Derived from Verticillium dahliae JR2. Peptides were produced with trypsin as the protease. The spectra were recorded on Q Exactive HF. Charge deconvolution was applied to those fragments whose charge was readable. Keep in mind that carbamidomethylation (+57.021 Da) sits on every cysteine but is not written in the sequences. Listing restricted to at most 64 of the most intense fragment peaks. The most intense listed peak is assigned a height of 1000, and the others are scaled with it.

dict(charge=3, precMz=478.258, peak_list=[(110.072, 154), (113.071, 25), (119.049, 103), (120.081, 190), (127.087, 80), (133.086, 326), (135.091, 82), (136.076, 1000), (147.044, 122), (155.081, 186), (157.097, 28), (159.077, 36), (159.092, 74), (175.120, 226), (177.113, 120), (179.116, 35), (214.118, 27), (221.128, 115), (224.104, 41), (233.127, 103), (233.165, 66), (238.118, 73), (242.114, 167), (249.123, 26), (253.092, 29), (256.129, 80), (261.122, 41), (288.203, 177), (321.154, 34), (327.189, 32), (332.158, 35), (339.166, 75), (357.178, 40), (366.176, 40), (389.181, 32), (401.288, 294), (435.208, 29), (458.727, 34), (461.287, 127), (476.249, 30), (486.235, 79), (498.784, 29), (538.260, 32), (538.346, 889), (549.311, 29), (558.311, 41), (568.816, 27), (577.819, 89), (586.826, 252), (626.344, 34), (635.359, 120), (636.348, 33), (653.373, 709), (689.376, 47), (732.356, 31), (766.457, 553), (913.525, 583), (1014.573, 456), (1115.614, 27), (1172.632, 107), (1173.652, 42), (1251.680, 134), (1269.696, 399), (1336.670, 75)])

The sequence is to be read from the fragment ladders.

Since the precursor at m/z 478.258 has charge 3+, its neutral mass is 1431.752 Da.

y series, read from the C-terminus, starting from water plus a proton (19.018):
y1 175.120: +156.102 = R
y2 288.203: +113.083 = L/I
y3 401.288: +113.085 = L/I
y4 538.346: +137.058 = H
y5 653.373: +115.027 = D
y6 766.457: +113.084 = L/I
y7 913.525: +147.068 = F
y8 1014.573: +101.048 = T
y9 1115.614: +101.041 = T
y10 1172.632: +57.018 = G
y11 1269.696: +97.064 = P
MH+ exceeds the last y ion by 163.06, corresponding to Y

Calculated mass 1431.751 Da; matched peptide YPGTTFIDHLLR. The steps do not tell L from I, so the letters chosen there are not shown by the ladders.

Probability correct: 0.99
Ions assigned: {"Imm-H": 110.07, "Imm-F": 120.08, "internal PG-CO": 127.09, "Imm-Y": 136.08, "internal PG": 155.08, "internal GT": 159.08, "y1": 175.12, "internal TF-CO": 221.13, "a2": 233.13, "internal PGT-H2O": 238.12, "internal TF": 249.12, "internal DH": 253.09, "internal PGT": 256.13, "b2": 261.12, "y2": 288.20, "y5^2": 327.19, "internal PGTT": 357.18, "internal IDH": 366.18, "y3": 401.29, "y8-H2O^2": 498.78, "y4": 538.35, "y9-H2O^2": 549.31, "y9^2": 558.31, "y10-H2O^2": 577.82, "y10^2": 586.83, "y11-H2O^2": 626.34, "y11^2": 635.36, "y5-NH3": 636.35, "y5": 653.37, "y6": 766.46, "y7": 913.53, "y8": 1014.57, "y9": 1115.61, "y10": 1172.63, "y11-H2O": 1251.68, "y11": 1269.70}